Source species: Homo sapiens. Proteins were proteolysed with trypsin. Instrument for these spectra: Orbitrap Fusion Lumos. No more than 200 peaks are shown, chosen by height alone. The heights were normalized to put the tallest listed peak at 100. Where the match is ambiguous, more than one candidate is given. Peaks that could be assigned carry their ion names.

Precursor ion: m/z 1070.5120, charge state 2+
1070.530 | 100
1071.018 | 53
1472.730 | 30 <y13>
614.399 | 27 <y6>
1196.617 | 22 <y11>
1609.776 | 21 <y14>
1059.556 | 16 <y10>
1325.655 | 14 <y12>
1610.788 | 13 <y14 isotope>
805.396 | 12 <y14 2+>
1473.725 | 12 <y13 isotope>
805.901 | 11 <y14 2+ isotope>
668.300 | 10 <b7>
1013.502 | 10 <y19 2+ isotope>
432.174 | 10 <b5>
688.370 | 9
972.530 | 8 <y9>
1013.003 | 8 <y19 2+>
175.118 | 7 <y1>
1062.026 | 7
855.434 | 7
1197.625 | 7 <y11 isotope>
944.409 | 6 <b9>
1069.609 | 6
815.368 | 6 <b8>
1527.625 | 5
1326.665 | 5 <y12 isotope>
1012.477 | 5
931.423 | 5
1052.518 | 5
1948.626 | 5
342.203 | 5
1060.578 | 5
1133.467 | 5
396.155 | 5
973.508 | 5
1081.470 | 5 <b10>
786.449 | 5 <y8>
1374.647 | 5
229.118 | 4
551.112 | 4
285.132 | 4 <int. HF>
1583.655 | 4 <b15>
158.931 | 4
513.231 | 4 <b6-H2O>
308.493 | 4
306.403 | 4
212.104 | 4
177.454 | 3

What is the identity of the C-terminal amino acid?
That is arginine (R).

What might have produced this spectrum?
DGSTAVHFEHSWGDGVAVLR [high]

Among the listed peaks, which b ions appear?
b5, b7, b8, b9, b10 and b15.

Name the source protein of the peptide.
Carnitine O-palmitoyltransferase 2, mitochondrial (CPT2, P23786), residues 363 to 382.

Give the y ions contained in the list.
y1, y6, y8, y9, y10, y11, y12, y13, y14 and y19.